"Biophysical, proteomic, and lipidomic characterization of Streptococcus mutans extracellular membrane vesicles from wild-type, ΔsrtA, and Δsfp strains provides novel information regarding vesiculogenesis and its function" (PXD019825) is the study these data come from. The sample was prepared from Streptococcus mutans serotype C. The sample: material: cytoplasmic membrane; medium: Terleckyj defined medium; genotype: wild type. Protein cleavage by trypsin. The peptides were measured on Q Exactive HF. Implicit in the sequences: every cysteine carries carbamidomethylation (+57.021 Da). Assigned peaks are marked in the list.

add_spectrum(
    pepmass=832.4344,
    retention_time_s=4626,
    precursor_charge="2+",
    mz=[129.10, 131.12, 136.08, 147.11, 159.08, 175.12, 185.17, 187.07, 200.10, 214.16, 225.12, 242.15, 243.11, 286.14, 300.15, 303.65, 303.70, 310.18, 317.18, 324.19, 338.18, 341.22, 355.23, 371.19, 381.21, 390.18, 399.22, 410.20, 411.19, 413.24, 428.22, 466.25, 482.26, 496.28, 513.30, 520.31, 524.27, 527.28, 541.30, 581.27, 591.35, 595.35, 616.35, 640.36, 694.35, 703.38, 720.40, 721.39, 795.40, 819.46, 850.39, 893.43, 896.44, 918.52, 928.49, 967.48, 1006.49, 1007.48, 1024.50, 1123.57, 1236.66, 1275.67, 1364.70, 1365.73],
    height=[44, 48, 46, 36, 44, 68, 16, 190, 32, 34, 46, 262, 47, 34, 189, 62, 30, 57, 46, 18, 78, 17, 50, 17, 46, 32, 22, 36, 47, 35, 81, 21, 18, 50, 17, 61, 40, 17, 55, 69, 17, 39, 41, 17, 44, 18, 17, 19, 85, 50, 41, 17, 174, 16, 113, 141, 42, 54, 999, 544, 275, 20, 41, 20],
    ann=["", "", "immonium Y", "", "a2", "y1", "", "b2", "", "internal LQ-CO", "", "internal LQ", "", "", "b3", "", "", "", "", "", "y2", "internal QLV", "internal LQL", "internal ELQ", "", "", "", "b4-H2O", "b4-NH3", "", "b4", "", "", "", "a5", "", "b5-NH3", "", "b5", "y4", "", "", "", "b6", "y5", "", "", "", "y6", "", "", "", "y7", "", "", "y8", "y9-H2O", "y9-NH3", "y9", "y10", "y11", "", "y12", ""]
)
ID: GELQLVGATTLNEYR (prob. 99%)
Modifications: none
Calculated monoisotopic mass: 1662.8577 Da
Explained intensity: 75%
Cleavages seen: 12 of 14
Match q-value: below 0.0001
Source protein: ATP-dependent Clp protease ATP-binding subunit (IGS65_005135, A0AAX1JZI0)
Position in protein: 259-273
Organism: Streptococcus mutans
Neutral mass: 1662.854 Da
Further peaks fit a co-eluting peptide: NQFYALPQSPQMLK/2 at m/z 832.93, with y1 = 147.11; b2 = 243.11; b3 = 390.18; y5 = 616.35; y6 = 703.38; y8 = 928.49; y11 = 1275.67